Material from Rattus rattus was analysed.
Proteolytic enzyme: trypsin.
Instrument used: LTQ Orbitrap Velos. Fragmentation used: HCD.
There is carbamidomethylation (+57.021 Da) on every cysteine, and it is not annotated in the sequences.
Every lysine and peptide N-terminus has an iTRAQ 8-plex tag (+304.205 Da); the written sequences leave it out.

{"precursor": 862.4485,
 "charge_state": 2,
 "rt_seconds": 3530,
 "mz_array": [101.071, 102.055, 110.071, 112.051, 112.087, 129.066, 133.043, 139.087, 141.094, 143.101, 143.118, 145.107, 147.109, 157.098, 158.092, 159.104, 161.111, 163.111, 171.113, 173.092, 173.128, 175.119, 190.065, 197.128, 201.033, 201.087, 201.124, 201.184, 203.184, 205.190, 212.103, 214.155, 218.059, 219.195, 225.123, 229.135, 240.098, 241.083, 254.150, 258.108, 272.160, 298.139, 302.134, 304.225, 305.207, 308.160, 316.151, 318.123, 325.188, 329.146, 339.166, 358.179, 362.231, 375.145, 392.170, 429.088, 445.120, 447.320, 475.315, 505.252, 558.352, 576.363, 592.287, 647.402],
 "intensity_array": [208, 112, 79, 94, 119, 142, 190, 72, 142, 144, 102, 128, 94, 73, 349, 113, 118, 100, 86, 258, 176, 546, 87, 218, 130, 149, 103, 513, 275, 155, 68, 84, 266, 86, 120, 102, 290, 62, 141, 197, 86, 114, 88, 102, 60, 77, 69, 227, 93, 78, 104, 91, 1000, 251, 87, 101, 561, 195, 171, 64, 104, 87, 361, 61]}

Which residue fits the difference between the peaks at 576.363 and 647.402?
Difference 71.039, in line with alanine (A) (residue mass 71.037).

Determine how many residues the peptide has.
Residues: 13.

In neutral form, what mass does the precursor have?
Applying (m/z − 1.00728) × 2 yields 1722.882 Da.

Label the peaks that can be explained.
y(1): 175.119
y(3): 392.170
y(4): 505.252
y(5): 592.287
b(1): 362.231
b(2): 475.315
b(3): 576.363
b(4): 647.402
y(1)-NH3: 158.092
y(2)-NH3: 318.123
y(3)-NH3: 375.145
b(3)-H2O: 558.352
a(2): 447.320
internal-LDS-H2O: 298.139
internal-TAE: 302.134
internal-LDS: 316.151
internal-AEQ: 329.146
immonium Q: 101.071
immonium E: 102.055
immonium R-NH3: 112.087
immonium C(cam): 133.043
tag ion: 305.207

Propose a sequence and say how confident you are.
- GITAEQLDSLGCR | 0.99